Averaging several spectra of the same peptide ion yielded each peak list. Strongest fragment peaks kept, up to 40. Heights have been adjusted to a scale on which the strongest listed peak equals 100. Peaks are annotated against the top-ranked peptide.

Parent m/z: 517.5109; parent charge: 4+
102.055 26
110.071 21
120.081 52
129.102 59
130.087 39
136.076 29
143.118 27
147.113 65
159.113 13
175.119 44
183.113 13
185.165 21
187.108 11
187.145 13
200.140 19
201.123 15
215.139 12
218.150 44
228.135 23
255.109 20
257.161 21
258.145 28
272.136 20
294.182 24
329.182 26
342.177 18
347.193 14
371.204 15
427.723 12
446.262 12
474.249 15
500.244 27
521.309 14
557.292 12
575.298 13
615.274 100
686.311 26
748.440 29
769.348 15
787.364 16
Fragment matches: 147.113 -> y1 +K | 218.150 -> y2 +A | 347.193 -> y3 +E | 446.262 -> y4 +V | 272.136 -> b2 +DR | 371.204 -> b3 +V | 500.244 -> b4 +E | 615.274 -> b5 +D | 686.311 -> b6 +A | 787.364 -> b7 +T | 129.102 -> y1-H2O | 130.087 -> y1-NH3 | 200.140 -> y2-H2O | 201.123 -> y2-NH3 | 329.182 -> y3-H2O | 557.292 -> y5-H2O | 255.109 -> b2-NH3 | 159.113 -> int. SV-CO | 187.108 -> int. SV | 187.145 -> int. TL-CO | 215.139 -> int. TL | 102.055 -> Imm-E
Leading candidate: DRVEDATLVLSVGDEVEAK + a sodium ion in place of a proton (+21.982 Da) (site open)
P(correct): 99%
Runners-up: -
Organism: Escherichia coli

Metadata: The sample material stems from Escherichia coli. Acquired with HCD fragmentation.